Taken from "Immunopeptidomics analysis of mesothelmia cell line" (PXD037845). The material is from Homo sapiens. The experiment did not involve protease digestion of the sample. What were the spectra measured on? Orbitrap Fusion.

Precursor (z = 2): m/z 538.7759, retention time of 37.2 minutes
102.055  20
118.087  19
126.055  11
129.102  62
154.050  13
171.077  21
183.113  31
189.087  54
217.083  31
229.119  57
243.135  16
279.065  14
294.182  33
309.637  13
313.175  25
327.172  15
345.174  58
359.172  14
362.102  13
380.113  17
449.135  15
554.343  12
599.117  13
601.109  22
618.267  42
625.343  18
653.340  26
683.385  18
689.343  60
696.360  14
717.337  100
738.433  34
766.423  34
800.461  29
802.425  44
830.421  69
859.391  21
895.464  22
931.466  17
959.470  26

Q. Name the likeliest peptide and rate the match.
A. M(+15.99)EGRQVLEV [99%]

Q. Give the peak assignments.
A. 102.055 immonium E, 118.087 y1, 229.119 y2-H2O, 309.637 b5++, 359.172 b6++, 618.267 b5, 653.340 b6-CH4SO, 689.343 a6, 717.337 b6, 766.423 b7-CH4SO, 800.461 y7, 802.425 a7, 830.421 b7, 895.464 b8-CH4SO, 931.466 a8, 959.470 b8

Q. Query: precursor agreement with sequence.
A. The error is +3.8 ppm, given a calculated m/z of 538.7739.

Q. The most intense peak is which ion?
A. m/z 717.337 is b6: the first 6 residues (MEGRQV), charge 1+.

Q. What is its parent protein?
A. Integrator complex subunit 11 (INTS11, Q5TA45), residues 372 to 380.

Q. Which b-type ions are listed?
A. b5, b6, b7 and b8.